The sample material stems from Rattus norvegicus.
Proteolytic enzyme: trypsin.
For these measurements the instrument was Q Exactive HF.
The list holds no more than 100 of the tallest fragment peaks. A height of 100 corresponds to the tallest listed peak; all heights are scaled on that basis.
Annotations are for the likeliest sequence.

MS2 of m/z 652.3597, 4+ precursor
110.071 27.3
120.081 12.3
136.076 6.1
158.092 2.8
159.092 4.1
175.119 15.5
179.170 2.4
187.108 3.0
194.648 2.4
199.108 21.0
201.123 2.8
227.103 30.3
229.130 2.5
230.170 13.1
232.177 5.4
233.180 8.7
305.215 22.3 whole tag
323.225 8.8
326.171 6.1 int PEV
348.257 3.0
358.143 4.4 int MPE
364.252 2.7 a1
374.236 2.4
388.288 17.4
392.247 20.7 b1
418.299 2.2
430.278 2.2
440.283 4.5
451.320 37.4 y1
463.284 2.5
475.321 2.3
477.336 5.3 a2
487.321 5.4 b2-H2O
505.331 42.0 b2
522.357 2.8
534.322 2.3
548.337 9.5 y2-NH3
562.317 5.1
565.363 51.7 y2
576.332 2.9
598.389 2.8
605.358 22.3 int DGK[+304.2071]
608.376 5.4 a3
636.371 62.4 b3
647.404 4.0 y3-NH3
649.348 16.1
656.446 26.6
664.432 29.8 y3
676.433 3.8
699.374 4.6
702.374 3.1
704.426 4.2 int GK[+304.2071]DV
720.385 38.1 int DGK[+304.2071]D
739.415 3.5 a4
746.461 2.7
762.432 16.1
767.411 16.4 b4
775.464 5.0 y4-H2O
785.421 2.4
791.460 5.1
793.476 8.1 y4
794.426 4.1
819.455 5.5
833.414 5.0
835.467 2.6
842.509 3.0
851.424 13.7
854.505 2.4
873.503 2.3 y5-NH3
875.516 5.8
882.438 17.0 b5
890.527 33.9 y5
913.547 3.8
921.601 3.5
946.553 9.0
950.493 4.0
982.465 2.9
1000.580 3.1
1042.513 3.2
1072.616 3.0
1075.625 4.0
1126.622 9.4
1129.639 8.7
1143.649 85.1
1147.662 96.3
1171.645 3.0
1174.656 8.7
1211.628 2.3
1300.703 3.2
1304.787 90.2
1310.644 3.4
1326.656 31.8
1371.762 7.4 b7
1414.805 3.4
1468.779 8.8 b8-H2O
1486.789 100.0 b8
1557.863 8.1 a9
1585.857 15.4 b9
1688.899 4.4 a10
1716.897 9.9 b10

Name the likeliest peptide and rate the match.
[+304.2071]-SIMMDGK[+304.2071]DVMPEVNK[+304.2071]
Probability correct: 0.99